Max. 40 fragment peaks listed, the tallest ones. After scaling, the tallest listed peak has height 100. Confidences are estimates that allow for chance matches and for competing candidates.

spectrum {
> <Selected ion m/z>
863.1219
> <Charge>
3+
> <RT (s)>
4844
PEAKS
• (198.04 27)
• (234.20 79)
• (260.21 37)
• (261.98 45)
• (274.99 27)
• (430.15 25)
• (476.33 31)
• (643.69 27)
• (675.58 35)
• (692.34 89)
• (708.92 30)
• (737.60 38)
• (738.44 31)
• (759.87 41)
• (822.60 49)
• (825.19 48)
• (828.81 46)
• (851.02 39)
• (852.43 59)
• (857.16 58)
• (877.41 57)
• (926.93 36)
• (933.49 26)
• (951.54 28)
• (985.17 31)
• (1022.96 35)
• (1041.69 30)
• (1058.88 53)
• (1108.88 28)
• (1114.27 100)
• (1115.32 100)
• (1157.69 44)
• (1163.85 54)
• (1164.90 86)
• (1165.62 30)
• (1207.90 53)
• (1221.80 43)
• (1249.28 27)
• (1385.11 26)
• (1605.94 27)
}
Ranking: {"NFVDSC[Carbamidomethyl]LQKIPQDRPTSEVLLK": "high"}
PTMs: carbamidomethylation on C6 | Formula: C113H187N31O36S | Share of listed intensity explained: 47% | Bond coverage: 10 of 21 | Protein: Serine/threonine-protein kinase TAO2 (TAOK2, Q9UL54) | Observed mass: 2586.344 Da
Identified fragments: 234.20 a2, 260.21 y2, 261.98 b2, 476.33 b4, 643.69 y11 2+, 692.34 y12 2+, 825.19 y21 3+, 857.16 precursor-H2O 3+, 933.49 y16 2+, 985.17 b17-H2O 2+, 1058.88 b18 2+, 1114.27 y19 2+, 1157.69 y10, 1163.85 y20 2+, 1164.90 b20 2+, 1605.94 y14-H2O

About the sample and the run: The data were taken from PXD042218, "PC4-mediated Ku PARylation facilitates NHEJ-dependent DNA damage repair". The sample derives from Homo sapiens. Recorded for this sample: strain: Huh7; material: cell lysate; treatment: immunoprecipitation with anti-PC4 antibody; extract: anti-PC4 immunoprecipitate. Proteolysis was carried out with trypsin. Mass spectrometer: Orbitrap Fusion. Fragmentation method: HCD. Fragment m/z values are accurate only to about 0.5.